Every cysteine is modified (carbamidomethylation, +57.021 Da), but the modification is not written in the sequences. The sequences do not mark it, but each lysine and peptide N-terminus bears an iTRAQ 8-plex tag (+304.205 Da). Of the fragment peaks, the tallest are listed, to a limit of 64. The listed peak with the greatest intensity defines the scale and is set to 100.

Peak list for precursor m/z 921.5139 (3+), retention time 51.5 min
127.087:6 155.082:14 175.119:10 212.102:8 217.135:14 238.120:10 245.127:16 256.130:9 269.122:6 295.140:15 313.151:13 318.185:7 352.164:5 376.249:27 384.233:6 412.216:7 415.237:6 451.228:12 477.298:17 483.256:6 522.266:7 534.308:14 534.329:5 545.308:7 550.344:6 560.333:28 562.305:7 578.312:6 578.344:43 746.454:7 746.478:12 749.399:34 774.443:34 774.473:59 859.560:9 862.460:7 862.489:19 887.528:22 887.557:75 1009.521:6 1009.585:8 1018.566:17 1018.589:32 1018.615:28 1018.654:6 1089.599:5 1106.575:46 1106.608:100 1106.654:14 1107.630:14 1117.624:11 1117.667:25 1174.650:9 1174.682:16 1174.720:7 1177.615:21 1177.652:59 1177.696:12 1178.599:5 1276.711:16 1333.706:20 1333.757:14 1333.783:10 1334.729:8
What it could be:
- ATTPVIMVGPGTGVAPFIGFIQER, 0.99
Elemental formula: C120[13C]7H204N31[15N]O34S; Theoretical neutral mass: 2761.5144 Da; Mass error: +2.0 ppm; Cleavages seen: 16 of 23; Protein match: NADPH--cytochrome P450 reductase (POR, A0ABI7WFJ3); Residues: 646-669; Species: Felis catus; Observed mass: 2761.520 Da; Residues the ladder does not order: P4-V5, P10-T12, P16-F17, G19-F20, I21-E23
Peak identities: {"int. GP-CO": 127.087, "int. GP": 155.082, "y1": 175.119, "int. GPG": 212.102, "int. PGT-H2O": 238.120, "int. PGT": 256.130, "int. GPGT": 313.151, "int. FIG": 318.185, "b1": 376.249, "int. VAPF": 415.237, "b2": 477.298, "int. PGTGVA": 483.256, "y4": 545.308, "a3": 550.344, "b3-H2O": 560.333, "int. PFIGF": 562.305, "b3": 578.344, "a5": 746.478, "y6": 749.399, "b5": 774.473, "a6": 859.560, "y7": 862.489, "b6": 887.557, "b7": 1018.589, "y9-NH3": 1089.599, "y9": 1106.608, "b8": 1117.667, "b9": 1174.682, "y10": 1177.652, "y11": 1276.711, "y12": 1333.706}

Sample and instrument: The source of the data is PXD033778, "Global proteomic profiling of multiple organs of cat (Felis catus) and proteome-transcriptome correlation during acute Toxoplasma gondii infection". The origin of the sample is Felis catus. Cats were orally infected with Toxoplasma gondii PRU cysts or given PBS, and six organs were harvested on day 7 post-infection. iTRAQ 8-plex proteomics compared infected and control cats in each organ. The sample: time: 7 days post-infection. Digested with trypsin. Data were collected on TripleTOF 5600.